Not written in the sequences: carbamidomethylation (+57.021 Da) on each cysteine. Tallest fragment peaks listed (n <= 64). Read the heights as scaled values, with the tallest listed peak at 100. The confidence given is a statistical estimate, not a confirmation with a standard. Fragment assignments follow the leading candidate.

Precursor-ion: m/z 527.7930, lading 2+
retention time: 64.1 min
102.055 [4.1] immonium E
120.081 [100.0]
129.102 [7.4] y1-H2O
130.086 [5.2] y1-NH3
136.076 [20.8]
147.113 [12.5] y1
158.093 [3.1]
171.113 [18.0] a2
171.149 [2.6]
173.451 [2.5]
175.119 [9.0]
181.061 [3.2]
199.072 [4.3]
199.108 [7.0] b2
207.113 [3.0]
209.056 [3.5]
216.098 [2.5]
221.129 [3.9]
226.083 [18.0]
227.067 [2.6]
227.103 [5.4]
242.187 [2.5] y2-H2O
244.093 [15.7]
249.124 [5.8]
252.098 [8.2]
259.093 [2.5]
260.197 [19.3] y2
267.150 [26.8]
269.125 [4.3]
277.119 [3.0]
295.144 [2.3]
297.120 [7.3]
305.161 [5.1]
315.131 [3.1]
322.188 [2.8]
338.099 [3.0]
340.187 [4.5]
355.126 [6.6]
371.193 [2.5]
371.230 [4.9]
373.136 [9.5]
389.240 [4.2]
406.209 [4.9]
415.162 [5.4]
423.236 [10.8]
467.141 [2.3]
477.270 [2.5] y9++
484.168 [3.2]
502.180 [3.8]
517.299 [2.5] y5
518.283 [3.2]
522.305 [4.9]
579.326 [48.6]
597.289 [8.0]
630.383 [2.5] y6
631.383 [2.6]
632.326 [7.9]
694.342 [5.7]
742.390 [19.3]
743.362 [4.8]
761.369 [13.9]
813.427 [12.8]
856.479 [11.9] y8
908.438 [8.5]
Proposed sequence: TPPELAADIK
Chance of being right: 0.99
Modifications: none
Calculated monoisotopic mass: 1053.5706 Da
Share of listed intensity explained: 17%
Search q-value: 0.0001
Protein's organism: Fusobacterium nucleatum
Neutral mass: 1053.571 Da
Probably mixed in: ENAYGVTFR/2 at m/z 528.76, with y1 175.12, b2 244.09, b3 315.13, y2 322.19, y3 423.24, y4 522.31, y5 579.33, y6 742.39, y7 813.43

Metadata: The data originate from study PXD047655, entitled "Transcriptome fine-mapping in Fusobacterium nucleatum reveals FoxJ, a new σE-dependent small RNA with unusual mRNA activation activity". The sample was sourced from Fusobacterium nucleatum subsp. nucleatum ATCC 23726. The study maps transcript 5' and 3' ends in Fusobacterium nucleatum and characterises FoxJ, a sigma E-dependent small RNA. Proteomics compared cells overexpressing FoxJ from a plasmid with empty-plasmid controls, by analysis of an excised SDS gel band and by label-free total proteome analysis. Recorded for this sample: strain: ATCC 23726; material: cells; genome: NZ_CP028109.1. The peptides come from proteins digested with trypsin. Instrument used: Orbitrap Fusion. Fragmentation used: HCD.